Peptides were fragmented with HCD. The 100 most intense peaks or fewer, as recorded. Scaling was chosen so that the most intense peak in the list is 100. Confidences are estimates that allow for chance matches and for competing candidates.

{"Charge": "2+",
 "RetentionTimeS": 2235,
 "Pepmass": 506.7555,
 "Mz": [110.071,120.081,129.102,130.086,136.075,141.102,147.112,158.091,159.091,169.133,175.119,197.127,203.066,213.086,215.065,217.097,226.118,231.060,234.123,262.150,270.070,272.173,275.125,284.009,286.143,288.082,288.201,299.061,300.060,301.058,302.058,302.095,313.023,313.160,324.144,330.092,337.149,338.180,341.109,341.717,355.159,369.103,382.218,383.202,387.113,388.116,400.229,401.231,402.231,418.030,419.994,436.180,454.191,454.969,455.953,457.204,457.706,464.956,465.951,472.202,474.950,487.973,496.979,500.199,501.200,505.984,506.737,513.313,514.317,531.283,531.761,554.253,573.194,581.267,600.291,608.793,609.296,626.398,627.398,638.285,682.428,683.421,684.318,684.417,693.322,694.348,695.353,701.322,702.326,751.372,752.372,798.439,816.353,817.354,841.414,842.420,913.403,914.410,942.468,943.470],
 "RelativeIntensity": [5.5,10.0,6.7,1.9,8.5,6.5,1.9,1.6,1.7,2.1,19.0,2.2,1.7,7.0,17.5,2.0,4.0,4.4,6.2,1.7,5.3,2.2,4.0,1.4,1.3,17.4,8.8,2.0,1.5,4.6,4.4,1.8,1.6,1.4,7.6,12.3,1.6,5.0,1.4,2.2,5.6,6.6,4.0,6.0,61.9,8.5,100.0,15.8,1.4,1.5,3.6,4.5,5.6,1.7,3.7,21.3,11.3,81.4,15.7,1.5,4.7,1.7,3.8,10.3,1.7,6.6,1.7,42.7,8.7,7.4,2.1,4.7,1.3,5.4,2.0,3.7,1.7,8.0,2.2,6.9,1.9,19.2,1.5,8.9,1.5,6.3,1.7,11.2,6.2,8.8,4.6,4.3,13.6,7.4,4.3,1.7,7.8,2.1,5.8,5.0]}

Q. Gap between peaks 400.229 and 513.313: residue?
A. Here the gap is 113.084, a match for leucine or isoleucine (L/I) with its residue mass of 113.084.

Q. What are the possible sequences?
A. [Acetyl]-GDDGLIPQR (prob. 99%)

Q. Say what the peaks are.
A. y1 = 175.119; y3 = 400.229; y4 = 513.313; y5 = 626.398; y6 = 683.421; y7 = 798.439; b2 = 215.065; b3 = 330.092; b4 = 387.113; b5 = 500.199; y1-NH3 = 158.091; y3-H2O = 382.218; y3-NH3 = 383.202; b4-H2O = 369.103; a3 = 302.095; a5 = 472.202; DD-CO internal = 203.066; PQ internal = 226.118; DD internal = 231.060; DDG internal = 288.082; b4 isotope = 388.116; y3 isotope = 401.231; y3 2nd isotope = 402.231; b5 isotope = 501.200; y4 isotope = 514.317; y5 isotope = 627.398